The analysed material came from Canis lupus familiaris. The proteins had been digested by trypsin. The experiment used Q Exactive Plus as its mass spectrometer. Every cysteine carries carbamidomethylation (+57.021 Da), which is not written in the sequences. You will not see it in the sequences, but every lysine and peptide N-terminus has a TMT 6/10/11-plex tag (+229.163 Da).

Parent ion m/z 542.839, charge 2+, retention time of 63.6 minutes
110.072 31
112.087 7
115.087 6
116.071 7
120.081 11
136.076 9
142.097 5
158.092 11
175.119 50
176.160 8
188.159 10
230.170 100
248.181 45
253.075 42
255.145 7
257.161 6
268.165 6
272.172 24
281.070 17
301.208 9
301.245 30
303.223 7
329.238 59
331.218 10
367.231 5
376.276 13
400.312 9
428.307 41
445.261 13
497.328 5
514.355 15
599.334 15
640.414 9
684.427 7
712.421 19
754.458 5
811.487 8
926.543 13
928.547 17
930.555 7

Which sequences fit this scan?
TNPGLVVR, 0.99

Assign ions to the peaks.
* 230.170 = cleaved tag
* 175.119 = y1
* 712.421 = b5
* 599.334 = b4
* 445.261 = b2
* 158.092 = y1-NH3
* 331.218 = b1
* 640.414 = y6
* 811.487 = b6
* 684.427 = a5
* 112.087 = imm(R-NH3)
* 303.223 = a1
* 257.161 = y2-NH3
* 268.165 = internal PGL
* 754.458 = y7
* 367.231 = internal PGLV

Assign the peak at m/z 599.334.
The peak at m/z 599.334 belongs to b4, i.e. the first 4 residues (TNPG), charge 1+.